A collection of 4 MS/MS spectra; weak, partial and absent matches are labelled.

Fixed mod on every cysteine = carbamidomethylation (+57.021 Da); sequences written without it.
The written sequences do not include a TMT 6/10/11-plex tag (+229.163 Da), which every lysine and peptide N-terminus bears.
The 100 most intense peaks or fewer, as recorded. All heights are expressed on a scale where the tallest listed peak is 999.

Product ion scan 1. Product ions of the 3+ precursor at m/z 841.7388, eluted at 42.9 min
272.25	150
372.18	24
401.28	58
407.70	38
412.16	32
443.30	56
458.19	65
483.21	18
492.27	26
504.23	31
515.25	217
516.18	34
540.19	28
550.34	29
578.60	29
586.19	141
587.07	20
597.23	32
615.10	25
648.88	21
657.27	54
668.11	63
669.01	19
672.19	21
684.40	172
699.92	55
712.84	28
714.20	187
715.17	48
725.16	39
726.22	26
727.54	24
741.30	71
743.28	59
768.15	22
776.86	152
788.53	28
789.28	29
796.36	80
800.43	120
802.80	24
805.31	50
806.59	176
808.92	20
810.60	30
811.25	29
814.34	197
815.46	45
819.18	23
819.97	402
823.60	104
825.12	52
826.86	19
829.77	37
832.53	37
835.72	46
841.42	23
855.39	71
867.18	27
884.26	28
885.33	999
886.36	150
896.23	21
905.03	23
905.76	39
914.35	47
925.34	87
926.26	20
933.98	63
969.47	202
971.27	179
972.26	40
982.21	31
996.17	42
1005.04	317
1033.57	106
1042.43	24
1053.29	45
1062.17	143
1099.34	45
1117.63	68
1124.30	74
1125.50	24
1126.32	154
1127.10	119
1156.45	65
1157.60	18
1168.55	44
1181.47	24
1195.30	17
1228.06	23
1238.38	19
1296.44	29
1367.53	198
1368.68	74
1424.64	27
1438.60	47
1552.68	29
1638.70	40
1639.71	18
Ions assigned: 272.25 = y2 +PR | 515.25 = y5 +GGE | 586.19 = y6 +A | 657.27 = y7 +A | 714.20 = y8 +G | 914.35 = y10 +AE | 971.27 = y11 +G | 1042.43 = y12 +A | 1099.34 = y13 +G | 1156.45 = y14 +G | 578.60 = y14²⁺ | 1638.70 = y19 | 819.97 = y19²⁺ | 855.39 = y20²⁺ +A | 372.18 = b2 +AA | 672.19 = b6 | 743.28 = b7 +A | 814.34 = b8 +A | 885.33 = b9 +A | 1168.55 = b12 +PGE | 1296.44 = b13 +Q | 1367.53 = b14 +A | 684.40 = b14²⁺ | 1424.64 = b15 +G | 712.84 = b15²⁺ | 741.30 = b16²⁺ +G | 1552.68 = b17 +A | 776.86 = b17²⁺ | 805.31 = b18²⁺ +G | 933.98 = b21²⁺ +AEG | 969.47 = b22²⁺ +A | 1005.04 = b23²⁺ +A | 1033.57 = b24²⁺ +G | 1062.17 = b25²⁺ +G | 1126.32 = b26²⁺ +E | 597.23 = b5-H2O | 925.34 = b21-H2O²⁺ or b21-NH3²⁺ | 516.18 = y5 isotope | 587.07 = y6 isotope | 715.17 = y8 isotope | 815.46 = b8 isotope | 886.36 = b9 isotope | 972.26 = y11 isotope | 1157.60 = y14 isotope | 1368.68 = b14 isotope | 1639.71 = y19 isotope
Proposed sequence: AAGGEGAAAPGEQAGGAGAEGAAGGEPR
Assignment confidence: confident

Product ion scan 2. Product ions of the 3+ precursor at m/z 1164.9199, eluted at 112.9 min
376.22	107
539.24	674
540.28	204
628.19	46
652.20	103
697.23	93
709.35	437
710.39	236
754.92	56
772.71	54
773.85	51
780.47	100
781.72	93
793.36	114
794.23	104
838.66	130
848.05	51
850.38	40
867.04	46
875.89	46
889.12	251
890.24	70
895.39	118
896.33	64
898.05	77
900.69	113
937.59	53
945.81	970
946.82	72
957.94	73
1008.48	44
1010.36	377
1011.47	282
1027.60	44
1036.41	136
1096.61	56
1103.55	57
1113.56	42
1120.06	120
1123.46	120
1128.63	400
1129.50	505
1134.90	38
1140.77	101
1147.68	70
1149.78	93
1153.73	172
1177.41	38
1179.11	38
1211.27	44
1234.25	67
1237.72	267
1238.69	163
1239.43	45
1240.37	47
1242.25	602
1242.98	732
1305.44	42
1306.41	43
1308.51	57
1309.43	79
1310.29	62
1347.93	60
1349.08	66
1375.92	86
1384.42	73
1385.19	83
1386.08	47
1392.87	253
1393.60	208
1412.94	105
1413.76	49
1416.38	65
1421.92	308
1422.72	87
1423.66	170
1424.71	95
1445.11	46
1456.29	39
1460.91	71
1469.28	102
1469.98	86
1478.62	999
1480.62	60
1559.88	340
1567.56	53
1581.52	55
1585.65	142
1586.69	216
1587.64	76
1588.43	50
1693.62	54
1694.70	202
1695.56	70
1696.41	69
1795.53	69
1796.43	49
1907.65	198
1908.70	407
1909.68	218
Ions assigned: 376.22 = y1 +K | 539.24 = y2 +Y | 652.20 = y3 +I | 709.35 = y4 +G | 780.47 = y5 +A | 895.39 = y6 +D | 1010.36 = y7 +D | 1123.46 = y8 +I | 1237.72 = y9 +N | 1308.51 = y10 +A | 1585.65 = y12 +YN | 793.36 = y12²⁺ | 900.69 = y14²⁺ +TI | 628.19 = b4 | 1305.44 = b9 | 1693.62 = b13 | 898.05 = b14²⁺ +T | 1907.65 = b15 +I | 1036.41 = b16²⁺ +Y | 1128.63 = b18²⁺ +NA | 1242.25 = b20²⁺ +NI | 1392.87 = b23²⁺ +DDA | 889.12 = b14-H2O²⁺ | 945.81 = b15-H2O²⁺ | 540.28 = y2 isotope | 710.39 = y4 isotope | 896.33 = y6 isotope | 1011.47 = y7 isotope | 1238.69 = y9 isotope
Proposed sequence: ISVVW[Dioxidation]NDDDSSTLTIYNANIDDAGIYK
Assignment confidence: leaning

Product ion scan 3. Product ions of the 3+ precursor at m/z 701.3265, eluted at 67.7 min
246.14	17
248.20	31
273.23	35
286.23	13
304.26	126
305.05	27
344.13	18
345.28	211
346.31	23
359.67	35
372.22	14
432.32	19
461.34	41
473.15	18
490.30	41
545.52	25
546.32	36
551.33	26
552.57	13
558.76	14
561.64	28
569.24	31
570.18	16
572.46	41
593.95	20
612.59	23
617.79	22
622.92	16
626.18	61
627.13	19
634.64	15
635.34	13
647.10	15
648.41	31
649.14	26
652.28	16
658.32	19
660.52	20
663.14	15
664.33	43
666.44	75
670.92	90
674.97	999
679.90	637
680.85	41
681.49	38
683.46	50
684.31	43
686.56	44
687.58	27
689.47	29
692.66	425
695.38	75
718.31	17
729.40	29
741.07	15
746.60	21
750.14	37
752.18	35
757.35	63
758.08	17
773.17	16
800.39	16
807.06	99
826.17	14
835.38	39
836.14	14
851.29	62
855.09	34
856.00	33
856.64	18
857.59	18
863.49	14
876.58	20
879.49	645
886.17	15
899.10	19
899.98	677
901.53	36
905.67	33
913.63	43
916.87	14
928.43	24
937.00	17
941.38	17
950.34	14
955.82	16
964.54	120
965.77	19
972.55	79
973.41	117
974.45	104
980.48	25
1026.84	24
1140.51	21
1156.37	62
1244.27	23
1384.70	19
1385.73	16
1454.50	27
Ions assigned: 304.26 = y2 +ER | 490.30 = y4 +GE | 980.48 = y8 | 1140.51 = y9 +C | 692.66 = y11²⁺ +PF | 879.49 = y14²⁺ +GCR | 345.28 = b1 +N[Deamidated] | 757.35 = b10²⁺ | 807.06 = b11²⁺ +V | 835.38 = b12²⁺ +G | 899.98 = b13²⁺ +E | 964.54 = b14²⁺ +E
Proposed sequence: N[Deamidated]GCRPFCEVYVGEER
Assignment confidence: fairly confident

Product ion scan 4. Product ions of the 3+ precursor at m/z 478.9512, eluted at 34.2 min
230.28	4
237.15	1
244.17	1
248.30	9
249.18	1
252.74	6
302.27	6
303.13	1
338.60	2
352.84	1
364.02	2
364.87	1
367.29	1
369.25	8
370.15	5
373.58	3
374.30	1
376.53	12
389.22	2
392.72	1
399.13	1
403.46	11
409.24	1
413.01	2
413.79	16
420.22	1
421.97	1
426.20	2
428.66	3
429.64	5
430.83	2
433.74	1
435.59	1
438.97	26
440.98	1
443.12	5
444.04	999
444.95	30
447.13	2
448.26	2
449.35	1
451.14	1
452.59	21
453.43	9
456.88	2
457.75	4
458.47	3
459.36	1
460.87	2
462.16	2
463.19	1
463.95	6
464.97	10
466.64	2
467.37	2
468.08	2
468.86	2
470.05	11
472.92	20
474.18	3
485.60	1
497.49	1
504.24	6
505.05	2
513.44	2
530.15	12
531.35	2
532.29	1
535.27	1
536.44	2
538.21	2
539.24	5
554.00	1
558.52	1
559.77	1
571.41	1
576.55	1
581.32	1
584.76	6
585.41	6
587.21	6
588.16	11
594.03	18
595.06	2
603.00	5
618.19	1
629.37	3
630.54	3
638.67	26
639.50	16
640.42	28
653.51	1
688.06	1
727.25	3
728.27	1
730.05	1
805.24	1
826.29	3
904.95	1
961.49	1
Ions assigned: 452.59 = y6²⁺ | 444.04 = y6-H2O²⁺ or y6-NH3²⁺
Proposed sequence: DQGVTLSQK at M+1
Assignment confidence: fairly confident

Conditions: Organism(s): Mus musculus. Lysates acetone precipitated, reduced, alkylated, trypsin digested, TMT labelled and mixed, high pH reversed-phase fractionated into 24 concatenated fractions; nanoLC C18 on Orbitrap Fusion Lumos in SPS-MS3 mode. The peptides come from proteins digested with trypsin. The fragmentation method was CID. Fragment tolerance: 0.5 m/z.